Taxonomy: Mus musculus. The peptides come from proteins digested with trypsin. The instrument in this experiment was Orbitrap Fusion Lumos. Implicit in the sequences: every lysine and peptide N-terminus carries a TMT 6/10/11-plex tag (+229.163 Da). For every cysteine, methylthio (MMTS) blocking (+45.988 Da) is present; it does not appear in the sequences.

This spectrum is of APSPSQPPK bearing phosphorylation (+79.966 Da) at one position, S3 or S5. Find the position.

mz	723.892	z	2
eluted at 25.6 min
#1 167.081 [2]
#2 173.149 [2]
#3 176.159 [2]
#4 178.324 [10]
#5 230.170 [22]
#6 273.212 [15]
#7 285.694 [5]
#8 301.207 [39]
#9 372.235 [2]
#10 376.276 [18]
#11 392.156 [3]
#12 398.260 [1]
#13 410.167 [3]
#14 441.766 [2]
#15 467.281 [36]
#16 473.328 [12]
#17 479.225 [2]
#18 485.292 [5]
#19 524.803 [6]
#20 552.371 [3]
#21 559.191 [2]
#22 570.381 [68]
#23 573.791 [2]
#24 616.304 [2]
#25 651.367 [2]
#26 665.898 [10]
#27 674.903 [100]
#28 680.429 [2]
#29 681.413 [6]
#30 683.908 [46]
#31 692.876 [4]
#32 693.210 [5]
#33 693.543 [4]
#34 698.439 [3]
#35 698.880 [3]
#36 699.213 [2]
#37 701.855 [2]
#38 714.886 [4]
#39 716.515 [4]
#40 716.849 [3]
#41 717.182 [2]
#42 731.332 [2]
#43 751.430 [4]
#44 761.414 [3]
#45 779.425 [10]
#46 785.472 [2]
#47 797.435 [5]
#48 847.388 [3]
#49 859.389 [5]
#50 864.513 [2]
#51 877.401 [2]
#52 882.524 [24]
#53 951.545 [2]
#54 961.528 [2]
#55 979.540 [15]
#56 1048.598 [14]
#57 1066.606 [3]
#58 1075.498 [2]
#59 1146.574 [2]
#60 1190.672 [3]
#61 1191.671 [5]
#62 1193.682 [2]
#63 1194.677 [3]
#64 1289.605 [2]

APS[Phospho]PSQPPK, modified at S3. Fits S3, not S5: y6^2+ at 441.766, y5 at 785.472 and y6 at 882.524.

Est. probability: 99%
Fragment matches: 376.276 (y1), 473.328 (y2), 570.381 (y3), 698.439 (y4), 785.472 (y5), 882.524 (y6), 441.766 (y6^2+), 1146.574 (y8), 573.791 (y8^2+), 301.207 (b1), 398.260 (b2), 877.401 (b6), 552.371 (y3-H2O), 680.429 (y4-H2O), 681.413 (y4-NH3), 864.513 (y6-H2O), 951.545 (y7-H3PO4), 1048.598 (y8-H3PO4), 524.803 (y8-H3PO4^2+), 467.281 (b3-H3PO4), 651.367 (b5-H3PO4), 731.332 (b5-H2O), 779.425 (b6-H3PO4), 859.389 (b6-H2O), 273.212 (a1), 674.903 (parent-H3PO4^2+), 714.886 (parent-H2O^2+), 230.170 (whole tag)